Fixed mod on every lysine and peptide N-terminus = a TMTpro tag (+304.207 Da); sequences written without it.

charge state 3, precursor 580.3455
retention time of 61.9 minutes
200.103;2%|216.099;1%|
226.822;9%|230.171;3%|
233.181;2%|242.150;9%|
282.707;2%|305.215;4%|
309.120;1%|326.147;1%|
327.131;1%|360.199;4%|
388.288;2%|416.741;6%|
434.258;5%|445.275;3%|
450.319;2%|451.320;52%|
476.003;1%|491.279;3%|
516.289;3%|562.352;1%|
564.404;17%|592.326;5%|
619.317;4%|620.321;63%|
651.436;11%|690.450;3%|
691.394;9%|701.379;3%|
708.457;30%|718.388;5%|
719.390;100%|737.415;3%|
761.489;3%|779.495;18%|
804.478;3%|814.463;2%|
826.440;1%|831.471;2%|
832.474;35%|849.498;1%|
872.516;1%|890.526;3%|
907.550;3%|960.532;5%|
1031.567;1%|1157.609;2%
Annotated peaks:
451.320 y1 +K
564.404 y2 +L
282.707 y2^2
651.436 y3 +S
708.457 y4 +G
779.495 y5 +A
907.550 y6 +Q
434.258 b1 +E
491.279 b2 +G
620.321 b3 +E
719.390 b4 +V
832.474 b5 +L
960.532 b6 +Q
1031.567 b7 +A
690.450 y4-18
761.489 y5-18
890.526 y6-17
445.275 y6-18^2
701.379 b4-18
814.463 b5-18
1157.609 b9-18
592.326 a3
691.394 a4
804.478 a5
200.103 int. QA
216.099 int. AGS
242.150 int. LQ
305.215 whole tag
Likeliest peptide: EGEVLQAGSLK, confident
Mods: only the fixed ones
Error: +1.4 ppm
Explained intensity: 88%
Backbone bonds with an ion: 10 of 10
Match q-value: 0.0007
Protein: Metallo-beta-lactamase superfamily protein (Bd1301, Q6MNF6)
Position in protein: 126-136
Precursor neutral mass: 1738.015 Da
Residues whose order the peaks leave open: none

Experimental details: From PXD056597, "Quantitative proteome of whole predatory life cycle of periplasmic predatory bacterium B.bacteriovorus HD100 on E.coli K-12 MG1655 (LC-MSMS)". Biological source: Bdellovibrio bacteriovorus HD100. Proteins were proteolysed with trypsin. MS used: Orbitrap Fusion Lumos.